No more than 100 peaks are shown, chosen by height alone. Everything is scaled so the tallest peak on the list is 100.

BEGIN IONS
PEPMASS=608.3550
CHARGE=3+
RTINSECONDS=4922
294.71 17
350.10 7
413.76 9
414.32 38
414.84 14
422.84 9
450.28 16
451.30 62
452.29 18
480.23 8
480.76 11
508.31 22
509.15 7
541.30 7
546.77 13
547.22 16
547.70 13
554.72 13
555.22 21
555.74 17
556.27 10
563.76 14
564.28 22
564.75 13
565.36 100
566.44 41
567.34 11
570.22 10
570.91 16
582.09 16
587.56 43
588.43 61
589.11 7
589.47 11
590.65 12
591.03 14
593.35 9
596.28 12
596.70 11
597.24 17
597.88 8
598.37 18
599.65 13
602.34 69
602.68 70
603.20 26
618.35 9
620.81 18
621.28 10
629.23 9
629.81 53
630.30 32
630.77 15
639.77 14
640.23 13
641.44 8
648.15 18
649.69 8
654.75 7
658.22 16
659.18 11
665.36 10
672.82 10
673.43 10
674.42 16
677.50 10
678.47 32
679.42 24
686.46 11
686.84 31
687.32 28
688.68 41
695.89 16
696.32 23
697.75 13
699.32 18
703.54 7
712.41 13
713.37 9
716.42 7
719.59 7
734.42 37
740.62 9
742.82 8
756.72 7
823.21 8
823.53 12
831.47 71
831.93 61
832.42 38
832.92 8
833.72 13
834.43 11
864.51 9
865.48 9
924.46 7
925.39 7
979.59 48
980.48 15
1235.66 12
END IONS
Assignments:
y1 +K[+304.2071] 451.30
y2 +H 588.43
y2^2+ 294.71
y3 +Q 716.42
y4^2+ +Q 422.84
y5^2+ +D 480.23
y7^2+ +LW 629.81
y8^2+ +L 686.46
b2 +[+304.2071]-FL 565.36
b3 +L 678.47
b4 +W 864.51
b5 +D 979.59
b7 +QQ 1235.66
b7^2+ 618.35
precursor-H2O^3+ 602.68
b2 isotope 566.44
b5 isotope 980.48
Candidate: [+304.2071]-FLLWDQQHK[+304.2071]
Conf.: 0.99
PTMs: a TMTpro tag on the N-terminus and a TMTpro tag on K9
Chemical formula: C74[13C]14H133N17[15N]4O20
Monoisotopic mass: 1822.0387 Da
Matched intensity: 29%
Bonds covered: 8 of 8

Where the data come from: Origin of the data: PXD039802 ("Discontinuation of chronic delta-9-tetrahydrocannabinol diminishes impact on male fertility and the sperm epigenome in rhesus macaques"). The sample is from Macaca mulatta. The sample: run type: fraction series; material: seminal fluid; mixed conditions: pre-THC, moderate THC, heavy THC and post-discontinuation samples plus pooled reference. Digestion was done with trypsin. Acquisition was done on Orbitrap Fusion. Fragment m/z values are accurate only to about 0.5.